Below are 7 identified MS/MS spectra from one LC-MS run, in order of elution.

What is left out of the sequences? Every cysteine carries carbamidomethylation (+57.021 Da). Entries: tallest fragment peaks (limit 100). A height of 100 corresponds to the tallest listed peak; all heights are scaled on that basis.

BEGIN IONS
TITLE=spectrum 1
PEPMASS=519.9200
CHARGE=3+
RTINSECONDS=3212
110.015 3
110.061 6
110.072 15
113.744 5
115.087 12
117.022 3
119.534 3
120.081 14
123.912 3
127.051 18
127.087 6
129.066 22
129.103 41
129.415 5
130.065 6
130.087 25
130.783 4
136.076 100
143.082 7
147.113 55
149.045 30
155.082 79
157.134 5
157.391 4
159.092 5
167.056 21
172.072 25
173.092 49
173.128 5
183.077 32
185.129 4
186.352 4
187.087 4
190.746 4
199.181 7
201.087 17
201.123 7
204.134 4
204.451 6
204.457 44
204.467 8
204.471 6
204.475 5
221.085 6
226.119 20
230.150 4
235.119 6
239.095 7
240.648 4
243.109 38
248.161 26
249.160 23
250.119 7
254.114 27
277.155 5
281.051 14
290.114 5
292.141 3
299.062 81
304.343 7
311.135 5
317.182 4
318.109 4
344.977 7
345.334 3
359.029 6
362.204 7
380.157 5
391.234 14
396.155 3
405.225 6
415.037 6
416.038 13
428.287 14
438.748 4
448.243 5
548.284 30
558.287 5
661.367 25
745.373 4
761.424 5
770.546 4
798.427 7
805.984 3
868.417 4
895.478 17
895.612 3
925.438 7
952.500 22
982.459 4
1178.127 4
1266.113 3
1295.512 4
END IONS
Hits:
* EAAGNYGPHLWNTK (near certain)
Chemical formula: C70H100N20O21
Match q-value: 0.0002
Assigned peaks: 147.11 y1, 248.16 y2, 362.20 y3, 548.28 y4, 661.37 y5, 798.43 y6, 895.48 y7, 448.24 y7++, 952.50 y8, 558.29 y9++, 201.09 b2, 129.10 y1-H2O, 130.09 y1-NH3, 230.15 y2-H2O, 183.08 b2-H2O, 254.11 b3-H2O, 311.14 b4-H2O, 173.09 a2, 243.11 int(AGN), 292.14 int(GPH), 405.23 int(GPHL), 110.07 immonium H, 136.08 immonium Y, 159.09 immonium W

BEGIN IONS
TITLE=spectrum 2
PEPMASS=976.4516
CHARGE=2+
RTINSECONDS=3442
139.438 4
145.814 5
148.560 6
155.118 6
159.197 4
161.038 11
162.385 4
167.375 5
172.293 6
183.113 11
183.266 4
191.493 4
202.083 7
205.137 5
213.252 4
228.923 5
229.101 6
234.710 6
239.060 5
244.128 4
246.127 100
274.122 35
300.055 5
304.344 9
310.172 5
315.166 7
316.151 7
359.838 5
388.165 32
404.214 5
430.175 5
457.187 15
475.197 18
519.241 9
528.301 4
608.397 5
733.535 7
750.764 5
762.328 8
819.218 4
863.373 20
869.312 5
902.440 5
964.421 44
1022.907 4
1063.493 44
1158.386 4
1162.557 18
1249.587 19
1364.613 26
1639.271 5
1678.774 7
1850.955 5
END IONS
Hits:
* CINSLDSVVTTNEDQEK (near certain)
Chemical formula: C78H130N22O34S
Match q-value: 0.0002
Assigned peaks: 404.21 y3, 519.24 y4, 762.33 y6, 863.37 y7, 964.42 y8, 1063.49 y9, 1162.56 y10, 1249.59 y11, 1364.61 y12, 1678.77 y15, 274.12 b2, 388.17 b3, 475.20 b4, 457.19 b4-H2O, 246.13 a2, 202.08 int(NS), 315.17 int(INS), 316.15 int(SLD)

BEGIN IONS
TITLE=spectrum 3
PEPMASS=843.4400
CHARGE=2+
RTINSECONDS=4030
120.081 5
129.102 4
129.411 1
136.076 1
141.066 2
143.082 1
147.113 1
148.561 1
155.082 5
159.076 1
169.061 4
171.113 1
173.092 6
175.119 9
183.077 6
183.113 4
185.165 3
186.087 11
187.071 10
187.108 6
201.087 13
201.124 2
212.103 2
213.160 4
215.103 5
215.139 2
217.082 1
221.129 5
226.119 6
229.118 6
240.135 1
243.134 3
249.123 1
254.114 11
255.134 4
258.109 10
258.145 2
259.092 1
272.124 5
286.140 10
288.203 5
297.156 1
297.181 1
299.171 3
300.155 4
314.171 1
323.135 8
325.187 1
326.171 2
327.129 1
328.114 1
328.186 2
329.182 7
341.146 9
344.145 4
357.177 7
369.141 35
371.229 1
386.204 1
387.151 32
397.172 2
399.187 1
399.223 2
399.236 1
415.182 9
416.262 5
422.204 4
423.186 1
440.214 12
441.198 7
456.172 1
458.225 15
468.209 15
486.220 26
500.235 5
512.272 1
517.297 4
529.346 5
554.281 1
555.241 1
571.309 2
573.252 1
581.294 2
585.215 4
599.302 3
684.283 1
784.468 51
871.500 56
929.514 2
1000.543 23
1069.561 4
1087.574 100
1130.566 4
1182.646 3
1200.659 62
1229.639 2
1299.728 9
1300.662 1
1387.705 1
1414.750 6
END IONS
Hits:
* EAADVISESPSALQLR (near certain)
Chemical formula: C71H120N20O27
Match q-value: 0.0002
Assigned peaks: 175.12 y1, 288.20 y2, 416.26 y3, 529.35 y4, 784.47 y7, 871.50 y8, 1000.54 y9, 1087.57 y10, 1200.66 y11, 1299.73 y12, 1414.75 y13, 201.09 b2, 272.12 b3, 387.15 b4, 486.22 b5, 599.30 b6, 399.24 y3-NH3, 1069.56 y10-H2O, 1182.65 y11-H2O, 183.08 b2-H2O, 254.11 b3-H2O, 369.14 b4-H2O, 468.21 b5-H2O, 581.29 b6-H2O, 173.09 a2, 458.23 a5, 571.31 a6, 141.07 int(SA-H2O), 143.08 int(AA), 159.08 int(SA), 183.11 int(IS-H2O), 185.17 int(VI-CO), 187.07 int(AD), 187.11 int(DV-CO), 201.12 int(IS), 213.16 int(VI), 215.10 int(DV), 217.08 int(SE), 258.11 int(AAD), 286.14 int(ADV), 328.19 int(DVI), 357.18 int(AADV), 399.22 int(ADVI)

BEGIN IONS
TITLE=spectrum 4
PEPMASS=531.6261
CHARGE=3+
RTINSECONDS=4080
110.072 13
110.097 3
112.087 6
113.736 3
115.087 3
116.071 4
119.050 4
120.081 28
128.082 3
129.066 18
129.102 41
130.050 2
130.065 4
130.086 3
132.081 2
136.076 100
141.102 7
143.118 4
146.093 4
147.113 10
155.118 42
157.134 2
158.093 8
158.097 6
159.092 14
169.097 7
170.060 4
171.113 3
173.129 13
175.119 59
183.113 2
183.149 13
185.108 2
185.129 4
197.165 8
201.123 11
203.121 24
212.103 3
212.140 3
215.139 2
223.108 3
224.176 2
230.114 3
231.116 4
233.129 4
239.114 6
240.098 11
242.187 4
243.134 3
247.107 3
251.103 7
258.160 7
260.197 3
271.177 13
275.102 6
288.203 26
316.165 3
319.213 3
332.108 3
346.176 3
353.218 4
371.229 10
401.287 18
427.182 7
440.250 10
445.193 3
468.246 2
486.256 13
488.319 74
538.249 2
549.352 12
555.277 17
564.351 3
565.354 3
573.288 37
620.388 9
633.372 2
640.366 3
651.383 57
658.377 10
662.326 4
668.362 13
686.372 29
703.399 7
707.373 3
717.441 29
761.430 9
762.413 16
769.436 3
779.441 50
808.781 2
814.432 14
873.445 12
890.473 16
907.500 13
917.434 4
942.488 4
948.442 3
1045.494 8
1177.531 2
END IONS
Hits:
* KLEDSIQQYSLLR (near certain)
Chemical formula: C70H117N19O23
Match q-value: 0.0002
Assigned peaks: 175.12 y1, 288.20 y2, 401.29 y3, 488.32 y4, 651.38 y5, 779.44 y6, 907.50 y7, 242.19 b2, 371.23 b3, 486.26 b4, 573.29 b5, 686.37 b6, 814.43 b7, 942.49 b8, 158.09 y1-NH3, 271.18 y2-NH3, 633.37 y5-H2O, 761.43 y6-H2O, 762.41 y6-NH3, 890.47 y7-NH3, 224.18 b2-H2O, 353.22 b3-H2O, 468.25 b4-H2O, 555.28 b5-H2O, 668.36 b6-H2O, 658.38 a6, 173.13 int(SI-CO), 183.11 int(SI-H2O), 201.12 int(SI), 215.14 int(LE-CO), 223.11 int(YS-CO), 243.13 int(LE), 251.10 int(YS), 332.11 int(EDS), 445.19 int(LEDS), 112.09 immonium R-NH3, 136.08 immonium Y

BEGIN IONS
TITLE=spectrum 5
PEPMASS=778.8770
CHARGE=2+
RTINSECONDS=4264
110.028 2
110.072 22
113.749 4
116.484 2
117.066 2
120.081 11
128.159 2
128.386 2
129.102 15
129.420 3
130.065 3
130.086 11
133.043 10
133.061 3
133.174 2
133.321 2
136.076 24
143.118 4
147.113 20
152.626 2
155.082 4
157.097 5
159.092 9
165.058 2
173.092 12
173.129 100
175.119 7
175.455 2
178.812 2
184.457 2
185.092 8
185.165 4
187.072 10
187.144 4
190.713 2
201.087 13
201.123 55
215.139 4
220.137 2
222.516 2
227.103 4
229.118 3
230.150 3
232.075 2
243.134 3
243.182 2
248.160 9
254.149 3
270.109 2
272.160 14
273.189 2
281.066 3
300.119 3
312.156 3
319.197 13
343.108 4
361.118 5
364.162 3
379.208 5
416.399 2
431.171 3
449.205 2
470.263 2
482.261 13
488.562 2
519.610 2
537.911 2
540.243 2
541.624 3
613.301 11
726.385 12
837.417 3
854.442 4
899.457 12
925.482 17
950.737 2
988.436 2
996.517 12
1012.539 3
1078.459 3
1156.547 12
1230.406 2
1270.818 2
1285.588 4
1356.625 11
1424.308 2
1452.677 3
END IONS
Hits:
* TVAECAAQLMYATK (near certain)
Chemical formula: C66H109N17O22S2
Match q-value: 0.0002
Assigned peaks: 147.11 y1, 248.16 y2, 319.20 y3, 482.26 y4, 613.30 y5, 726.39 y6, 854.44 y7, 925.48 y8, 996.52 y9, 1156.55 y10, 1285.59 y11, 1356.63 y12, 201.12 b2, 272.16 b3, 129.10 y1-H2O, 130.09 y1-NH3, 230.15 y2-H2O, 837.42 y7-NH3, 254.15 b3-H2O, 173.13 a2, 155.08 int(AT-H2O), 173.09 int(AT), 201.09 int(AE), 232.08 int(CA), 343.11 int(AEC-H2O), 361.12 int(AEC), 431.17 int(CAAQ), 133.04 immonium C(cam), 136.08 immonium Y

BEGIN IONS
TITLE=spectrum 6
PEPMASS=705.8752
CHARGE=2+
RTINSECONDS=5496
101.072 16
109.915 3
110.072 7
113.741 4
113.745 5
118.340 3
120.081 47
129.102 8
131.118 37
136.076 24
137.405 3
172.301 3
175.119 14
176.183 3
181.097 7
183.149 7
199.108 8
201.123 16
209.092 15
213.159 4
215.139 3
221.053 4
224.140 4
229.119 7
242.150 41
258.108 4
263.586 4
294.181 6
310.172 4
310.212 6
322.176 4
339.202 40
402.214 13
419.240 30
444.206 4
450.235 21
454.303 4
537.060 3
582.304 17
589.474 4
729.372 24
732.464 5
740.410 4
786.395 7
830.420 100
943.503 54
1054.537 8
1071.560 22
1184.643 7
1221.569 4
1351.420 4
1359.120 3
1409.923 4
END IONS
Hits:
* EPLQITFYPFR (near certain)
Chemical formula: C69H99N15O17
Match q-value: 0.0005
Assigned peaks: 175.12 y1, 419.24 y3, 582.30 y4, 729.37 y5, 830.42 y6, 943.50 y7, 1071.56 y8, 1184.64 y9, 402.21 y3-NH3, 1054.54 y8-NH3, 209.09 b2-H2O, 322.18 b3-H2O, 450.24 b4-H2O, 199.11 a2, 215.14 int(IT), 242.15 int(LQ), 339.20 int(PLQ), 101.07 immonium Q, 120.08 immonium F, 136.08 immonium Y

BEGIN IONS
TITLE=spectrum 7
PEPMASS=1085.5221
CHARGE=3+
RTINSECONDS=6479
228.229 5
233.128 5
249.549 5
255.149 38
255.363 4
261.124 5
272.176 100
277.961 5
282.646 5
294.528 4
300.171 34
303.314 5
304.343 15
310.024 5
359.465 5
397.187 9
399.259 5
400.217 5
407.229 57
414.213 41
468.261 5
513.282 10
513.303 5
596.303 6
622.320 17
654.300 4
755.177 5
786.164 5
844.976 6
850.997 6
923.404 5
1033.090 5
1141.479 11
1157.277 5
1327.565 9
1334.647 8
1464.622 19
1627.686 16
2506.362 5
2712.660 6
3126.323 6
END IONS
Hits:
* WINVNTLALVTDSTVYHWSMEGDSQPYK (very likely)
Chemical formula: C147H216N36O46S
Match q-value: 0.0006
Assigned peaks: 407.23 y3, 622.32 y5, 923.40 y8, 1141.48 y10, 1327.57 y11, 1464.62 y12, 1627.69 y13, 300.17 b2, 414.21 b3, 513.28 b4, 397.19 b3-NH3, 272.18 a2, 233.13 int(PY-CO), 261.12 int(PY), 399.26 int(TLAL), 400.22 int(NTLA)

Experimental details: Peptides were produced with trypsin as the protease. The instrument used was Q Exactive.